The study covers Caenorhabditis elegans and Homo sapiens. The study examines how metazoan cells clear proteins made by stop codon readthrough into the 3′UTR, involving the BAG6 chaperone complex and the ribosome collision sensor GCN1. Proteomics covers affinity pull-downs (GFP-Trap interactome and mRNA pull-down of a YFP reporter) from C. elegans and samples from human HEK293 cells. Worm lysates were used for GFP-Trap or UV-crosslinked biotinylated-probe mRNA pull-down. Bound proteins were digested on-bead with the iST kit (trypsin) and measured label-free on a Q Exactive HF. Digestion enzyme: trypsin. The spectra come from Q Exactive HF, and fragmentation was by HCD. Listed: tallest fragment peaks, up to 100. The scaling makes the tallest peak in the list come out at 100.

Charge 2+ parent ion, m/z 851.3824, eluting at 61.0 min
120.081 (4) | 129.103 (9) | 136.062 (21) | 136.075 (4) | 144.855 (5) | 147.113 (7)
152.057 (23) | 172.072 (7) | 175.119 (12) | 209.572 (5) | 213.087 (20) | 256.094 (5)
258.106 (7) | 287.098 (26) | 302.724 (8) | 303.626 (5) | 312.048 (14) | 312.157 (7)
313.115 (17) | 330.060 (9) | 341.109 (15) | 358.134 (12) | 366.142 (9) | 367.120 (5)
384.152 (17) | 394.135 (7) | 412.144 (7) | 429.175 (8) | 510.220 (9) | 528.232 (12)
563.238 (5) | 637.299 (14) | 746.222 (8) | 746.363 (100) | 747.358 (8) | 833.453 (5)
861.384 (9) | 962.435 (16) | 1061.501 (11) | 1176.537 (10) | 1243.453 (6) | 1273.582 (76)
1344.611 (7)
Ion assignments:
175.119: y1
746.363: y6
861.384: y7
962.435: y8
1061.501: y9
1176.537: y10
1273.582: y11
637.299: y11 2+
1344.611: y12
172.072: b2
287.098: b3
358.134: b4
429.175: b5
341.109: b4-NH3
412.144: b5-NH3
213.087: PD internal
258.106: DAA internal
312.157: PDV internal
528.232: PDVTD internal
Shortlist:
1. GNDAAPDVTDPSQMQR | near certain
Modifications: none
Monoisotopic mass: 1700.7424 Da
Error: +4.6 ppm
Bonds covered: 10 of 15
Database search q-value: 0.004
Protein: Mitochondrial import receptor subunit TOM20 homolog (tomm-20, Q19766)
Protein's organism: Caenorhabditis elegans
Observed mass: 1700.750 Da
Termini: one end was not made by the enzyme
Order taken from the database: G1-N2, P11-Q15